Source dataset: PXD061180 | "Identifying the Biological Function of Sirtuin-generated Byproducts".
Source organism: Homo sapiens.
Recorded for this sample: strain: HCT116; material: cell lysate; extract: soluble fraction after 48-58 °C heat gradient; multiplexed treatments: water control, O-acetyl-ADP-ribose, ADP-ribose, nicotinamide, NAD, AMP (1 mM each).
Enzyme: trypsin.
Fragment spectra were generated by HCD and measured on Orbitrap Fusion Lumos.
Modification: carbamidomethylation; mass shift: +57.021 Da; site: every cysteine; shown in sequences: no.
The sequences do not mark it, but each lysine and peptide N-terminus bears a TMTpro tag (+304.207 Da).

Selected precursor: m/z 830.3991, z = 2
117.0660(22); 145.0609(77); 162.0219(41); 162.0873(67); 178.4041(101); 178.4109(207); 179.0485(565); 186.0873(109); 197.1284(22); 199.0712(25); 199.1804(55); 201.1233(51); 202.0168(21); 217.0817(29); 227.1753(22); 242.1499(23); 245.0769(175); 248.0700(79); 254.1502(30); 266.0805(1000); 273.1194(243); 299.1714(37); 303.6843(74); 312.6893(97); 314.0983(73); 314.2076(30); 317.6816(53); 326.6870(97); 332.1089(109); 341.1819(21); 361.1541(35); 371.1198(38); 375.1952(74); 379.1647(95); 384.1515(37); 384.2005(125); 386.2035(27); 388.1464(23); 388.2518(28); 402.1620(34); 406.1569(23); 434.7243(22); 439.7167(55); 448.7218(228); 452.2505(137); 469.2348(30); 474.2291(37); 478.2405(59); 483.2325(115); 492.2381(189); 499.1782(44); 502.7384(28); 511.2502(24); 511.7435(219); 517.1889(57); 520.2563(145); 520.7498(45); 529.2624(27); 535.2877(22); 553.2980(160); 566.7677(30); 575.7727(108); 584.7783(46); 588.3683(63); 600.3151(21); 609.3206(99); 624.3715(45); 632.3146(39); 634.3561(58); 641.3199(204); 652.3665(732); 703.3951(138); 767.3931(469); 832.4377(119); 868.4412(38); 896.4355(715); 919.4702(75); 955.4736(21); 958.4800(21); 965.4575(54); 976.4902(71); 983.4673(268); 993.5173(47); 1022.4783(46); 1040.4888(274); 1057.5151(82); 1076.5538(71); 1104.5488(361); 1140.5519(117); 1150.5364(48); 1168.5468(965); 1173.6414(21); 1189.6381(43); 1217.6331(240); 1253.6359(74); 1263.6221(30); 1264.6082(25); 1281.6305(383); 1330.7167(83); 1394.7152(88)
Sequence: M[Oxidation]TVDESGQLISC
Chance of being right: 0.99
Modifications: oxidation on M1 | Share of listed intensity explained: 73% | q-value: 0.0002 | Source protein: WD repeat-containing protein 1 (WDR1, O75083) | Protein positions: 371-382 | Species: Homo sapiens | Observed mass: 1658.784 Da
Fragment matches:
179.05  y1
266.08  y2
379.16  y3
452.25  b1
553.30  b2
652.37  b3
767.39  b4
896.44  b5
983.47  b6
1040.49  b7
1168.55  b8
1281.63  b9
1394.72  b10
248.07  y2-18
361.15  y3-18
535.29  b2-18
588.37  b3-64
634.36  b3-18
703.40  b4-64
832.44  b5-64
919.47  b6-64
965.46  b6-18
976.49  b7-64
1022.48  b7-18
1104.55  b8-64
1150.54  b8-18
1217.63  b9-64
1263.62  b9-18
1264.61  b9-17
1330.72  b10-64
624.37  a3
868.44  a5
955.47  a6
1140.55  a8
1253.64  a9
117.07  internal-SG-28
145.06  internal-SG
186.09  internal-GQ
199.07  internal-ES-18
199.18  internal-LI-28
201.12  internal-TV
217.08  internal-ES
227.18  internal-LI
242.15  internal-QL
245.08  internal-DE
273.12  internal-SGQ
299.17  internal-GQL
314.10  internal-DES-18
314.21  internal-LIS
332.11  internal-DES
386.20  internal-SGQL
402.16  internal-ESGQ